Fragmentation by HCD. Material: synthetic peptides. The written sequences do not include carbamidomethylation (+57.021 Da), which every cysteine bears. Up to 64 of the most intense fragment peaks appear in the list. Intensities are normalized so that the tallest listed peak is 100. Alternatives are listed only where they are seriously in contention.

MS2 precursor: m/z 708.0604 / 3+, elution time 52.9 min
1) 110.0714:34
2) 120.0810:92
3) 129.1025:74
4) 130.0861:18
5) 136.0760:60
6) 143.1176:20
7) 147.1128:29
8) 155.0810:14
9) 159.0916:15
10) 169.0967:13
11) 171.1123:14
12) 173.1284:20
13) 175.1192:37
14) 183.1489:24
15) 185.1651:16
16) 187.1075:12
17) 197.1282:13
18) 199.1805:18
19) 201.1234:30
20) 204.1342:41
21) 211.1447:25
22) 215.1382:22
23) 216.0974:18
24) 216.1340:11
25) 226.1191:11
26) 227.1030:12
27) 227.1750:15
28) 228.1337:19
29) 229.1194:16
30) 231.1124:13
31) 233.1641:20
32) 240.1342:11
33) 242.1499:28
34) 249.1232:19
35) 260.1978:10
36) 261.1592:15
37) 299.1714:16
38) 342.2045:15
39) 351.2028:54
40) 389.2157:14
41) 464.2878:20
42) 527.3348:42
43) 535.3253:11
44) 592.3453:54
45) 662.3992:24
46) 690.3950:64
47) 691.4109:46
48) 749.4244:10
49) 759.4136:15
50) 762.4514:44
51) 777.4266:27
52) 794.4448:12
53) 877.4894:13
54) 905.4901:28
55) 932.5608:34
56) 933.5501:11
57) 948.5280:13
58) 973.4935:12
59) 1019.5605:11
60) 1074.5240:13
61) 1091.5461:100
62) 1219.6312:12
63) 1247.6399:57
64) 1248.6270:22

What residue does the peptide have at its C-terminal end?
Lysine, i.e. K.

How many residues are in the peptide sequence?
Length: 21 residues.

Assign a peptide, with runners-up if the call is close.
RLSLGYSQADVGIAVGALFGK
Certainty: 99%
Alternative assignments: n/a

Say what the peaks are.
147.1128 -> y1, 204.1342 -> y2, 351.2028 -> y3, 464.2878 -> y4, 535.3253 -> y5, 592.3453 -> y6, 691.4109 -> y7, 762.4514 -> y8, 932.5608 -> y10, 527.3348 -> b5, 690.3950 -> b6, 777.4266 -> b7, 389.2157 -> b7++, 905.4901 -> b8, 1091.5461 -> b10, 1247.6399 -> b12, 129.1025 -> y1-H2O, 130.0861 -> y1-NH3, 187.1075 -> y2-NH3, 759.4136 -> b7-H2O, 1074.5240 -> b10-NH3, 877.4894 -> b18-H2O++, 662.3992 -> a6, 143.1176 -> internal LG-CO, 171.1123 -> internal LG, 173.1284 -> internal LS-CO, 201.1234 -> internal LS, 216.0974 -> internal SQ, 228.1337 -> internal AVG, 233.1641 -> internal LF-CO, 242.1499 -> internal GIA, 261.1592 -> internal LF, 299.1714 -> internal AVGA, 120.0810 -> immonium F, 136.0760 -> immonium Y

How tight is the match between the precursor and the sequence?
The expected m/z is 708.0600, making the error +0.5 ppm.